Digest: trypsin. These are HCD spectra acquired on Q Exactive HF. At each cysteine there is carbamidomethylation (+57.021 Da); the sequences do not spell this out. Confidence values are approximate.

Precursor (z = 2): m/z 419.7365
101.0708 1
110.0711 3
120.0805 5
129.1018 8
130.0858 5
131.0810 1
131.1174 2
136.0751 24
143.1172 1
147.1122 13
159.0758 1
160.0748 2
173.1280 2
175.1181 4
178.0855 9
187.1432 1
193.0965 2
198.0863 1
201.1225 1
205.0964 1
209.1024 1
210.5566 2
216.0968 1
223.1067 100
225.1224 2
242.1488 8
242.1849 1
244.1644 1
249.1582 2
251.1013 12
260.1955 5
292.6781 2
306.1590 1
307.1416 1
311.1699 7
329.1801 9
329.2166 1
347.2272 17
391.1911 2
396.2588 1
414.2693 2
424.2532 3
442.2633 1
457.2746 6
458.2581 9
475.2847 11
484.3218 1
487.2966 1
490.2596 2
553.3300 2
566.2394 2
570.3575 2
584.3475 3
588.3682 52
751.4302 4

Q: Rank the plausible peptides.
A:
1) SYLQSLK (0.99)

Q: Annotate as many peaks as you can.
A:
mz,ion
101.0708,immonium Q
129.1018,y1-H2O
130.0858,y1-NH3
136.0751,immonium Y
147.1122,y1
173.1280,int SL-CO
198.0863,int QS-H2O
201.1225,int SL
216.0968,int QS
223.1067,a2
242.1488,int LQ
242.1849,y2-H2O
251.1013,b2
260.1955,y2
311.1699,int LQS-H2O
329.1801,int LQS
329.2166,y3-H2O
347.2272,y3
442.2633,int LQSL
457.2746,y4-H2O
458.2581,y4-NH3
475.2847,y4
570.3575,y5-H2O
588.3682,y5
751.4302,y6